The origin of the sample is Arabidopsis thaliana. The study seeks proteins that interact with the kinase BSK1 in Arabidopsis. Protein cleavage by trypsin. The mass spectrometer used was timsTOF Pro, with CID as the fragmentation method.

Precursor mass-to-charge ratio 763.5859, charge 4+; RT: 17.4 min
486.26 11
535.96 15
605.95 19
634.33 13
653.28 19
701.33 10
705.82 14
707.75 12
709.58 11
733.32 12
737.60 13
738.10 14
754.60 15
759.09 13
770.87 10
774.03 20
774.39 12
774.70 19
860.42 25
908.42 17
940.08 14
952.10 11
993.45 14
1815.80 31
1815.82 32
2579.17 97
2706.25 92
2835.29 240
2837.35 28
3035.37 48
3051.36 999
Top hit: SEEQEEGYRKPSYGRSEEEQEEGYR - 60% / none of these - 40%
Assigned peaks:
  605.95 y(15)^3+
  653.28 y(5)
  709.58 y(23)^4+
  759.09 prec-H2O^4+
  774.03 y(19)^3+
  908.42 y(15)^2+
  1815.80 y(15)
  2706.25 y(22)
  2835.29 y(23)
  3051.36 prec